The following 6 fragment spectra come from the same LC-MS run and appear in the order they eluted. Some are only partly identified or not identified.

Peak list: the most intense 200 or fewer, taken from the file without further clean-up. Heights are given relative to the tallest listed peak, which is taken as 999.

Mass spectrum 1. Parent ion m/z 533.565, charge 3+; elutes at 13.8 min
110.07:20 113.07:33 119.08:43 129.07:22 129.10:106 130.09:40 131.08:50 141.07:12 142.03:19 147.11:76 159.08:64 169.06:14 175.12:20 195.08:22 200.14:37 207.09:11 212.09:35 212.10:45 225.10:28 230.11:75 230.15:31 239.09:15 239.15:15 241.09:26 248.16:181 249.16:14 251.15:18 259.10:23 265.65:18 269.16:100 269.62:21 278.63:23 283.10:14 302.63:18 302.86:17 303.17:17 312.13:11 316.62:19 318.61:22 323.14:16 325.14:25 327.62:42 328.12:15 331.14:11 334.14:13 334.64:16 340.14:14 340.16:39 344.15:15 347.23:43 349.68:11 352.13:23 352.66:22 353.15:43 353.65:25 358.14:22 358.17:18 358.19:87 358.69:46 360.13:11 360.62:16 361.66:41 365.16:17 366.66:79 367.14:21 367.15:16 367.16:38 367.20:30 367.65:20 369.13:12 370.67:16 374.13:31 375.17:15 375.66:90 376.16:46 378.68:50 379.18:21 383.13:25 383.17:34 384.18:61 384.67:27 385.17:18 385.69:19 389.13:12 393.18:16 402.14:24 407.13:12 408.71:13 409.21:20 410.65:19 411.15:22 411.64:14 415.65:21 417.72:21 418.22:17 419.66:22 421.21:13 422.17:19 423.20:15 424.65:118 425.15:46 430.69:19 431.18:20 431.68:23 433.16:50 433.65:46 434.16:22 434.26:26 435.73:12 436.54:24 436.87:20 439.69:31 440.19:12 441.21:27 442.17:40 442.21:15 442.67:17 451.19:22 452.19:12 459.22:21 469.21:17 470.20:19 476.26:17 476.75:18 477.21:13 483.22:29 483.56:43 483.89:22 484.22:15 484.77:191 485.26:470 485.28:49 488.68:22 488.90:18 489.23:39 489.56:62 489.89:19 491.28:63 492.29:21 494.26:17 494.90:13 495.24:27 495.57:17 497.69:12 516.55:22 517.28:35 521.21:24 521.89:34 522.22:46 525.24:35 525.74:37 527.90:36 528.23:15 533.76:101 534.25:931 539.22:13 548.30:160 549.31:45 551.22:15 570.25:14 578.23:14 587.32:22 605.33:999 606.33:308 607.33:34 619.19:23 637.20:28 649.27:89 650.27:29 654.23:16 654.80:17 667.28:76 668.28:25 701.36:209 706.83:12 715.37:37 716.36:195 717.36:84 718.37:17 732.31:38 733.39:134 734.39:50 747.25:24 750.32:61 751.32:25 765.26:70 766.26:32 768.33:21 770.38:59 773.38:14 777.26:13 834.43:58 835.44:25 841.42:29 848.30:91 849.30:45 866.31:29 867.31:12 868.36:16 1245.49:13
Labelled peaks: 147.11 = y1 +K; 248.16 = y2 +T; 347.23 = y3 +V; 434.26 = y4 +S; 491.28 = y5 +G; 548.30 = y6 +G; 605.33 = y7 +G; 303.17 = y7(2+); 733.39 = y8 +Q; 367.20 = y8(2+); 834.43 = y9 +T; 417.72 = y9(2+); 159.08 = b2 +AS; 383.17 = b4 +SH; 637.20 = b6 +S[Phospho]S; 765.26 = b7 +Q; 383.13 = b7(2+); 866.31 = b8 +T; 433.65 = b8(2+); 497.69 = b9(2+) +Q; 129.10 = y1-H2O; 130.09 = y1-NH3; 230.15 = y2-H2O; 265.65 = y6-H2O(2+); 587.32 = y7-H2O; 715.37 = y8-H2O; 716.36 = y8-NH3; 358.19 = y8-H2O(2+); 408.71 = y9-H2O(2+); 409.21 = y9-NH3(2+); 141.07 = b2-H2O; 365.16 = b4-H2O; 452.19 = b5-H3PO4; 539.22 = b6-H3PO4; 619.19 = b6-H2O; 667.28 = b7-H3PO4; 747.25 = b7-H2O; 334.14 = b7-H3PO4(2+); 374.13 = b7-H2O(2+); 768.33 = b8-H3PO4; 848.30 = b8-H2O; 384.67 = b8-H3PO4(2+); 424.65 = b8-H2O(2+); 488.68 = b9-H2O(2+); 477.21 = b10-H3PO4(2+); 131.08 = a2; 207.09 = int(SH-H2O); 212.10 = int(QT-H2O); 225.10 = int(SH); 230.11 = int(QT); 259.10 = int(GGGS); 312.13 = int(SSH); 340.16 = int(QTQ-H2O); 358.17 = int(QTQ); 110.07 = immonium H; 249.16 = y2 M+1; 358.69 = y8-H2O(2+) M+1; 385.17 = b8-H3PO4(2+) M+1; 418.22 = y9(2+) M+1; 425.15 = b8-H2O(2+) M+1; 434.16 = b8(2+) M+1; 492.29 = y5 M+1; 549.31 = y6 M+1; 606.33 = y7 M+1; 607.33 = y7 M+2; 668.28 = b7-H3PO4 M+1; 717.36 = y8-NH3 M+1; 718.37 = y8-NH3 M+2; 734.39 = y8 M+1; 766.26 = b7 M+1; 835.44 = y9 M+1; 849.30 = b8-H2O M+1; 867.31 = b8 M+1
Ranking:
1. ASSHS[Phospho]SQTQGGGSVTK [0.75]
2. ASSHSS[Phospho]QTQGGGSVTK [0.15]
3. ASS[Phospho]HSSQTQGGGSVTK [0.10]
The doubt is over which residue is modified.
Observed mass: 1597.673 Da

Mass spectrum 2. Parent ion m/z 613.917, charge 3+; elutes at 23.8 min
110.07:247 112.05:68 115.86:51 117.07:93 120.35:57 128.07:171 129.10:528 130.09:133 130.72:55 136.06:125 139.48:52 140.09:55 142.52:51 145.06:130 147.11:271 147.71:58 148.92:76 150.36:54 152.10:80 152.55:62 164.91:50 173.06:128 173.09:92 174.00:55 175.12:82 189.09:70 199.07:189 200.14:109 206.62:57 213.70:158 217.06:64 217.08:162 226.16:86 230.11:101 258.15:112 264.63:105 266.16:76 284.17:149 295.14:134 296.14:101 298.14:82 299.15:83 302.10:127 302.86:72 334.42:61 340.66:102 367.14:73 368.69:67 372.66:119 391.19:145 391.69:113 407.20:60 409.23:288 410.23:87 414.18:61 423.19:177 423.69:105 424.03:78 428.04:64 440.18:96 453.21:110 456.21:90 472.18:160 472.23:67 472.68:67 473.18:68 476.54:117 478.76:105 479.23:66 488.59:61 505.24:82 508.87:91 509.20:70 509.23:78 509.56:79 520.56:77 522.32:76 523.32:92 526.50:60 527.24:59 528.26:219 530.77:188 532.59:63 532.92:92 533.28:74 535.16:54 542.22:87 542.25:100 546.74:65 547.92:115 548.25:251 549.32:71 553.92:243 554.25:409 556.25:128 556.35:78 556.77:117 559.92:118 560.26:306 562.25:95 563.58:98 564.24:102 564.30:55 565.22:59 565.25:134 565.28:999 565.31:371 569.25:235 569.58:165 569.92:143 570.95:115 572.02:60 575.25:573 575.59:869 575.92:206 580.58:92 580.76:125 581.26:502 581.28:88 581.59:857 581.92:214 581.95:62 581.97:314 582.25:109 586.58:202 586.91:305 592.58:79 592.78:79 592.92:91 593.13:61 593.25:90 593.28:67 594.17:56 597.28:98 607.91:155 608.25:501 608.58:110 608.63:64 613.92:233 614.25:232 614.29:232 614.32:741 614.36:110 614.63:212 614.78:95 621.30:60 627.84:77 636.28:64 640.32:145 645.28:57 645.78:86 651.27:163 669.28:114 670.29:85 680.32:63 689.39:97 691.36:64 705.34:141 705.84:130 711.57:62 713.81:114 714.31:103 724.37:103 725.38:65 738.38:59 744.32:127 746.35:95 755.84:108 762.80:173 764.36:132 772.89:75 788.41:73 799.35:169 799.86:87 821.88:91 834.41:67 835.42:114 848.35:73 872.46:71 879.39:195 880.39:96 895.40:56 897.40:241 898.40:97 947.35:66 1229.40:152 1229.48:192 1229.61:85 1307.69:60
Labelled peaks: 147.11 = y1 +K; 284.17 = y2 +H; 528.26 = y4 +PM[Oxidation]; 264.63 = y4(2+); 472.18 = y7(2+) +TM[Oxidation]S[Phospho]; 762.80 = y12(2+); 508.87 = y12(3+); 217.08 = b2 +ES; 453.21 = b4 +VH; 669.28 = b6 +ES; 897.40 = b8 +ID; 129.10 = y1-H2O; 130.09 = y1-NH3; 266.16 = y2-H2O; 414.18 = y3-NH3; 597.28 = y5-H3PO4; 299.15 = y5-H3PO4(2+); 744.32 = y6-H3PO4; 372.66 = y6-H3PO4(2+); 423.19 = y7-H3PO4(2+); 440.18 = y7-CH4SO(2+); 580.76 = y10-H3PO4(2+); 645.28 = y11-H3PO4(2+); 713.81 = y12-H3PO4(2+); 199.07 = b2-H2O; 298.14 = b3-H2O; 564.24 = b5-H2O; 651.27 = b6-H2O; 764.36 = b7-H2O; 879.39 = b8-H2O; 189.09 = a2; 581.26 = precursor-H3PO4(3+); 592.58 = precursor-CH4SO(3+); 607.91 = precursor-H2O(3+); 608.25 = precursor-NH3(3+); 613.92 = precursor(3+); 110.07 = immonium H; 423.69 = y7-H3PO4(2+) M+1; 472.68 = y7(2+) M+1; 473.18 = y7(2+) M+2; 509.20 = y12(3+) M+1; 581.59 = precursor-H3PO4(3+) M+1; 581.92 = precursor-H3PO4(3+) M+2; 582.25 = precursor-H3PO4(3+) M+3; 592.92 = precursor-CH4SO(3+) M+1; 593.25 = precursor-CH4SO(3+) M+2; 608.58 = precursor-NH3(3+) M+1; 614.25 = precursor(3+) M+1; 645.78 = y11-H3PO4(2+) M+1; 670.29 = b6 M+1; 714.31 = y12-H3PO4(2+) M+1; 880.39 = b8-H2O M+1; 898.40 = b8 M+1
Ranking:
1. ESVHESIDTM[Oxidation]S[Phospho]PM[Oxidation]HK [0.99]
Elemental formula: C71H115N20O31PS2
Bond coverage: 8 of 14
Observed mass: 1838.729 Da
Stretches of unproven order: E1-S2, E5-S6, I7-D8, T9-S11, P12-M13

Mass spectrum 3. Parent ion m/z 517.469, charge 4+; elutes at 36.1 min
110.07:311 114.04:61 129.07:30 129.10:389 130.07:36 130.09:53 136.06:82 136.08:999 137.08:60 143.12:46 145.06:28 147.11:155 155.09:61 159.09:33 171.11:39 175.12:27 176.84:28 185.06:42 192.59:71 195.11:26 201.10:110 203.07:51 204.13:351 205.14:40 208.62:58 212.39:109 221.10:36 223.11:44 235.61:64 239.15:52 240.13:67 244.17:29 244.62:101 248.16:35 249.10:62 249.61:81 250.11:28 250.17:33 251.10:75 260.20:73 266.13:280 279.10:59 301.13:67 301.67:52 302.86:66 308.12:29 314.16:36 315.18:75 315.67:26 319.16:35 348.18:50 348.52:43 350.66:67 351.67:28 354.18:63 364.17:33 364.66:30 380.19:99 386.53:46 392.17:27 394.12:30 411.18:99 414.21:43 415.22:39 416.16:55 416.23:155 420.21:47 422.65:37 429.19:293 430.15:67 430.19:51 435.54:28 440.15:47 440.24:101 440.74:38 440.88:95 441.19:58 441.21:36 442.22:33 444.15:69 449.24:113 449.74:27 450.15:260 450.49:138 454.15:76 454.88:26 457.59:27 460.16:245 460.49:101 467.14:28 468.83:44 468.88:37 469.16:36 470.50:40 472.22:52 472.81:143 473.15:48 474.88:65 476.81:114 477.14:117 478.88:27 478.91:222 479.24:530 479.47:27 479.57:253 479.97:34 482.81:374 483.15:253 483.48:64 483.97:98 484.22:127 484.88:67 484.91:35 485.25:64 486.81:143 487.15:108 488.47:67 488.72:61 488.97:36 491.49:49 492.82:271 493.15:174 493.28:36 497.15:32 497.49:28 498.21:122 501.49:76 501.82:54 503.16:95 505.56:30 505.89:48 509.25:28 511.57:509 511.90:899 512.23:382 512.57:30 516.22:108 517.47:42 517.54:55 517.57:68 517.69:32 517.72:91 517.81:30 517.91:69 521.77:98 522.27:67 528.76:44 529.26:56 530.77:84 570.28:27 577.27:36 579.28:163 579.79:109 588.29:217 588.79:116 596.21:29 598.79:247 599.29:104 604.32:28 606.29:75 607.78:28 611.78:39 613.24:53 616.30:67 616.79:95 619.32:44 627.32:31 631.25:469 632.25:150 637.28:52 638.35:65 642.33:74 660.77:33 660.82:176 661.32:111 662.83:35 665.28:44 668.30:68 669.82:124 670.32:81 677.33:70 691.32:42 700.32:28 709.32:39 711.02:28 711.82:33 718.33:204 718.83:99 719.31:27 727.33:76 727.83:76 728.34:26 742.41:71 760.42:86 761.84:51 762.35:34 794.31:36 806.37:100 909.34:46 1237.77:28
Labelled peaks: 147.11 = y1 +K; 260.20 = y2 +L; 637.28 = y10(2+); 266.13 = b2 +HQ; 429.19 = b3 +Y; 631.25 = b5 +SD; 794.31 = b6 +Y; 909.34 = b7 +D; 129.10 = y1-H2O; 130.09 = y1-NH3; 250.17 = y4-H2O(2+); 760.42 = y7-H3PO4; 449.24 = y8-H3PO4(2+); 530.77 = y9-H3PO4(2+); 588.29 = y10-H3PO4(2+); 669.82 = y11-H3PO4(2+); 727.33 = y12-H3PO4(2+); 249.10 = b2-NH3; 411.18 = b3-H2O; 498.21 = b4-H2O; 249.61 = b4-H2O(2+); 613.24 = b5-H2O; 517.47 = precursor(4+); 394.12 = int(DYD); 416.16 = int(DYH); 110.07 = immonium H; 136.08 = immonium Y; 137.08 = immonium Y M+1; 250.11 = b4-H2O(2+) M+1; 430.19 = b3 M+1; 449.74 = y8-H3PO4(2+) M+1; 588.79 = y10-H3PO4(2+) M+1; 632.25 = b5 M+1; 670.32 = y11-H3PO4(2+) M+1; 727.83 = y12-H3PO4(2+) M+1; 728.34 = y12-H3PO4(2+) M+2
Ranking:
1. HQYSDYDYHS[Phospho]SSEKLK [0.45]
2. HQYSDYDYHSS[Phospho]SEKLK [0.30]
3. HQYSDYDYHSSS[Phospho]EKLK [0.25]
The doubt is over which residue is modified.
Observed mass: 2065.847 Da

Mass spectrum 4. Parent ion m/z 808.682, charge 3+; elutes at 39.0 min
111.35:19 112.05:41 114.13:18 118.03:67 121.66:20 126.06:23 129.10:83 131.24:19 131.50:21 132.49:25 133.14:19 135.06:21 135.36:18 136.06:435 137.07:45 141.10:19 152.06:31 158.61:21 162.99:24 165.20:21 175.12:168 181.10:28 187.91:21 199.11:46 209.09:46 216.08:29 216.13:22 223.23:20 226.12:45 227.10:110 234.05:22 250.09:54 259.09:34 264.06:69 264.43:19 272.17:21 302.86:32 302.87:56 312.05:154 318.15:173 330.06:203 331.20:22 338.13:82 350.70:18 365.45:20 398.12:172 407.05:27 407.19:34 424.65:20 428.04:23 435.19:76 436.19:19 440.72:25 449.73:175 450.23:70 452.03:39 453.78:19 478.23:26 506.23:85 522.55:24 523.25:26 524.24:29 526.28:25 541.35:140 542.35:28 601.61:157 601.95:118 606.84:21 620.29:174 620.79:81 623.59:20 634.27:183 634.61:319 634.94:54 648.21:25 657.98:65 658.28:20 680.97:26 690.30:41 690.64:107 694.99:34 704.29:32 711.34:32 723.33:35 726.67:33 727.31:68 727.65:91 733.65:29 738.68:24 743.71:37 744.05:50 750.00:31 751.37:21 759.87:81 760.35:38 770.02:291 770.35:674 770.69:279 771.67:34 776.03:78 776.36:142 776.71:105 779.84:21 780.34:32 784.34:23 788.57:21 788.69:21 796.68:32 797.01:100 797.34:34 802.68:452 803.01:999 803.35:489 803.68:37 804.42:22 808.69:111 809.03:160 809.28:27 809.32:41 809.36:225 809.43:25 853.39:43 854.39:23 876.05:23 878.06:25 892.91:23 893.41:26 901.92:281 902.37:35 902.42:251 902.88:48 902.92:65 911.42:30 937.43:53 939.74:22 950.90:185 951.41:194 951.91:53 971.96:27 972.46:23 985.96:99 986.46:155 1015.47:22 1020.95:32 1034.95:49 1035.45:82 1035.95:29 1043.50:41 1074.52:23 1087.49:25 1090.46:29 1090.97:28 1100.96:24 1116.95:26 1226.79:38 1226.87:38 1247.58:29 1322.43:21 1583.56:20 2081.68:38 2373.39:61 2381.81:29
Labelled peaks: 175.12 = y1 +R; 526.28 = y4 +HVD; 449.73 = y7(2+) +SRE; 620.29 = y10(2+) +PED; 902.37 = y14(2+); 950.90 = y15(2+) +P; 1034.95 = y17(2+) +PA; 690.30 = y17(3+); 227.10 = b2 +EP; 524.24 = b5 +EPA; 440.72 = y7-H2O(2+); 723.33 = y12-H3PO4(2+); 853.39 = y14-H3PO4(2+); 901.92 = y15-H3PO4(2+); 937.43 = y16-H3PO4(2+); 985.96 = y17-H3PO4(2+); 1090.46 = y18-H2O(2+); 209.09 = b2-H2O; 338.13 = b3-H2O; 435.19 = b4-H2O; 506.23 = b5-H2O; 1087.49 = b10-H3PO4; 1116.95 = b19-NH3(2+); 199.11 = a2; 776.03 = precursor-H3PO4(3+); 802.68 = precursor-H2O(3+); 803.01 = precursor-NH3(3+); 436.19 = b4-H2O M+1; 450.23 = y7(2+) M+1; 620.79 = y10(2+) M+1; 776.36 = precursor-H3PO4(3+) M+1; 803.35 = precursor-NH3(3+) M+1; 803.68 = precursor-NH3(3+) M+2; 902.42 = y15-H3PO4(2+) M+1; 902.88 = y14(2+) M+1; 902.92 = y15-H3PO4(2+) M+2; 951.41 = y15(2+) M+1; 951.91 = y15(2+) M+2; 986.46 = y17-H3PO4(2+) M+1; 1035.45 = y17(2+) M+1; 1035.95 = y17(2+) M+2; 1090.97 = y18-H2O(2+) M+1
Ranking:
1. EPEPAPPYHS[Phospho]PEDSREHVDR [0.99]
Elemental formula: C100H147N30O39P
Bond coverage: 8 of 19
Observed mass: 2423.024 Da
Stretches of unproven order: E1-P2, P4-A5, P7-S10, P11-D13, S14-E16, H17-D19

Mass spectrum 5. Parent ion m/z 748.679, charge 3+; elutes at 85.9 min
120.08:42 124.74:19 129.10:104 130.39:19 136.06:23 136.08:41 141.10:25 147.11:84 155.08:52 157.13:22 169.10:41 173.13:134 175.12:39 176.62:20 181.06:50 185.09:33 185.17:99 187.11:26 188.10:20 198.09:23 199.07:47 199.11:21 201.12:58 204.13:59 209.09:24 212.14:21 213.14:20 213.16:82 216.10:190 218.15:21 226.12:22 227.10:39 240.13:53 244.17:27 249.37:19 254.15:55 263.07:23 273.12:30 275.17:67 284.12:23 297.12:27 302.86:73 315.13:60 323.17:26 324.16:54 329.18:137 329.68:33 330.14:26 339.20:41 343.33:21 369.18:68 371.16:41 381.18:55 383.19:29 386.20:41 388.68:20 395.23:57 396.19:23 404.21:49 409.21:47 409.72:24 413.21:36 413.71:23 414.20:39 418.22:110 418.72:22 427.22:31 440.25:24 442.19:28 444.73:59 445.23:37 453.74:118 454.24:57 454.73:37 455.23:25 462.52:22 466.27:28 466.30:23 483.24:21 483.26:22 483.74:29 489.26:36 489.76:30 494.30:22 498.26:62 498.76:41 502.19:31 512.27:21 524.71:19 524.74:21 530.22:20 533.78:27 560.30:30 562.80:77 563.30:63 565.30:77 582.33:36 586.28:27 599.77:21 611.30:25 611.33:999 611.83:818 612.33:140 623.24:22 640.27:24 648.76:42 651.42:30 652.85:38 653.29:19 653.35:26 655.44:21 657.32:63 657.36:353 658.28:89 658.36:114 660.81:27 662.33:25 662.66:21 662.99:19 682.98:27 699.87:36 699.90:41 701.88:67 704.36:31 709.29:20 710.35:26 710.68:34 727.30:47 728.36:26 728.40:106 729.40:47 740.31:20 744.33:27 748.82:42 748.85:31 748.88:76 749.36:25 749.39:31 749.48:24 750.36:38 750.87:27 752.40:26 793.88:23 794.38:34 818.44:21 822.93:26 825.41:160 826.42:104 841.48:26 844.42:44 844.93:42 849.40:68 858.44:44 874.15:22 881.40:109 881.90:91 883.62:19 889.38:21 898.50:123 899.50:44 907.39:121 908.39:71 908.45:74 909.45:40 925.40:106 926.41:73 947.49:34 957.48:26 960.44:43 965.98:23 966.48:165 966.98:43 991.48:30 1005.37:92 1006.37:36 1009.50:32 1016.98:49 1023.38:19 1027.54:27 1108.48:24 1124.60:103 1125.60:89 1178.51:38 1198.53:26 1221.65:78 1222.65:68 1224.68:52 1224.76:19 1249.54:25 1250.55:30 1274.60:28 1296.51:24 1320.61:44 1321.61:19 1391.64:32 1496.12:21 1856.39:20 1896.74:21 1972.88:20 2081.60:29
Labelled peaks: 147.11 = y1 +K; 204.13 = y2 +G; 275.17 = y3 +A; 404.21 = y4 +E; 560.30 = y6 +GV; 657.36 = y7 +P; 329.18 = y7(2+); 728.40 = y8 +A; 841.48 = y9 +L; 898.50 = y10 +G; 1027.54 = y11 +E; 1124.60 = y12 +P; 562.80 = y12(2+); 1221.65 = y13 +P; 611.33 = y13(2+); 750.36 = y15(2+) +PT[Phospho]; 793.88 = y16(2+) +S; 216.10 = b2 +SQ; 273.12 = b3 +G; 330.14 = b4 +G; 502.19 = b6 +GD; 658.28 = b8 +GV; 1023.38 = b11 +SPT[Phospho]; 129.10 = y1-H2O; 187.11 = y2-NH3; 386.20 = y4-H2O; 652.85 = y14-H3PO4(2+); 822.93 = y18-H3PO4(2+); 965.98 = y22-H3PO4(2+); 198.09 = b2-H2O; 199.07 = b2-NH3; 640.27 = b8-H2O; 727.30 = b9-H2O; 925.40 = b11-H3PO4; 1005.37 = b11-H2O; 188.10 = a2; 141.10 = int(AP-CO); 155.08 = int(PG); 169.10 = int(AP); 185.09 = int(SP); 199.11 = int(PE-CO); 209.09 = int(PE-H2O); 226.12 = int(APG); 227.10 = int(PE); 254.15 = int(PGV); 284.12 = int(PEG); 324.16 = int(PPE); 339.20 = int(GLAP); 381.18 = int(PPEG); 383.19 = int(PGVE); 565.30 = int(PPEGLA); 329.68 = y7(2+) M+1; 563.30 = y12(2+) M+1; 611.83 = y13(2+) M+1; 612.33 = y13(2+) M+2; 653.35 = y14-H3PO4(2+) M+1; 658.36 = y7 M+1; 729.40 = y8 M+1; 750.87 = y15(2+) M+1; 794.38 = y16(2+) M+1; 899.50 = y10 M+1; 926.41 = b11-H3PO4 M+1; 1006.37 = b11-H2O M+1; 1125.60 = y12 M+1; 1222.65 = y13 M+1
Ranking:
1. SQGGGDGVSPT[Phospho]PPEGLAPGVEAGK [0.55]
2. SQGGGDGVS[Phospho]PTPPEGLAPGVEAGK [0.40]
The doubt is over which residue is modified.
Observed mass: 2243.015 Da

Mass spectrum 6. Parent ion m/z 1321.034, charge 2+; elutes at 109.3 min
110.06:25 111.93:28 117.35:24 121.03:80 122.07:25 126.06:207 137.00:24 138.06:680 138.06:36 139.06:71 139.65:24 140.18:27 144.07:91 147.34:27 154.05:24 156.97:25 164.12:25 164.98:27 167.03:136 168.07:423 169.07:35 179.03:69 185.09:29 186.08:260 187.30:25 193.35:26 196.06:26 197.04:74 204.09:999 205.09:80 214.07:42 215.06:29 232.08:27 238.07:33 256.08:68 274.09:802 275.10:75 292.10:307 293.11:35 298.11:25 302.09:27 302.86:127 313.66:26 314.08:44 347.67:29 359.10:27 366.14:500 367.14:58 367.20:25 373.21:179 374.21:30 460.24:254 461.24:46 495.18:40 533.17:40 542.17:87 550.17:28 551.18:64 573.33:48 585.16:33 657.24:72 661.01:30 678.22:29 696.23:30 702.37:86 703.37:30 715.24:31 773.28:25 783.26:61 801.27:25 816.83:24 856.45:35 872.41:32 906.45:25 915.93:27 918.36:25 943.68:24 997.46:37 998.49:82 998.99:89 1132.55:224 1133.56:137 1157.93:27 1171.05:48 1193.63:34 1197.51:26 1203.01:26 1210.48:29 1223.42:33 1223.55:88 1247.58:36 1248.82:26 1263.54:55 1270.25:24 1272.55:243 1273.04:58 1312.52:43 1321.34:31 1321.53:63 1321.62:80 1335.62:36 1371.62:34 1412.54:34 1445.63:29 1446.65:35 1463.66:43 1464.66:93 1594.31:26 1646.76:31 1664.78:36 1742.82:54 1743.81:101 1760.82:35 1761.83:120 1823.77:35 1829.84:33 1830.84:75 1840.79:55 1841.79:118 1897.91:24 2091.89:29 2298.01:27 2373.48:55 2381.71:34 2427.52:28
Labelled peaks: 373.21 = y3 +PEK; 460.24 = y4 +S; 573.33 = y5 +I; 702.37 = y6 +E; 906.45 = y8 +GF; 1132.55 = y10 +PE; 1247.58 = y11 +D; 1840.79 = y16; 551.18 = b5; 801.27 = b7 +YS; 1742.82 = y16-H3PO4; 1823.77 = y16-NH3; 1829.84 = y17-H3PO4; 533.17 = b5-H2O; 696.23 = b6-H2O; 783.26 = b7-H2O; 773.28 = a7; 1312.52 = precursor-NH3(2+); 374.21 = y3 M+1; 461.24 = y4 M+1; 703.37 = y6 M+1; 1133.56 = y10 M+1; 1743.81 = y16-H3PO4 M+1; 1841.79 = y16 M+1
Ranking:
1. SSC[Carbamidomethyl]SEYSPSIES[Phospho]DPEGFEISPEK [0.80]
2. SSC[Carbamidomethyl]SEYSPS[Phospho]IESDPEGFEISPEK [0.10]
3. another sequence or form [0.10]
The doubt is over which residue is modified.
Observed mass: 2640.053 Da

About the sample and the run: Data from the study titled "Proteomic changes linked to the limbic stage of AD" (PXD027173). The sample material stems from Homo sapiens. Cryostat sections lysed in SDS/DTT, alkylated, ethanol precipitated; lysines chemically acetylated with NAS-d3 for global/acetylome, or Fe(III)-IMAC phosphopeptide enrichment; tryptic digestion; nanoLC C18 on Q Exactive HF-X, top20 or top15 DDA. Sample details: material: brain tissue, entorhinal cortex; clinical group: Alzheimer's disease (Braak stage III-IV); extract: Fe(III)-IMAC phosphopeptide enrichment. Cleavage enzyme: trypsin. The experiment used HCD for fragmentation.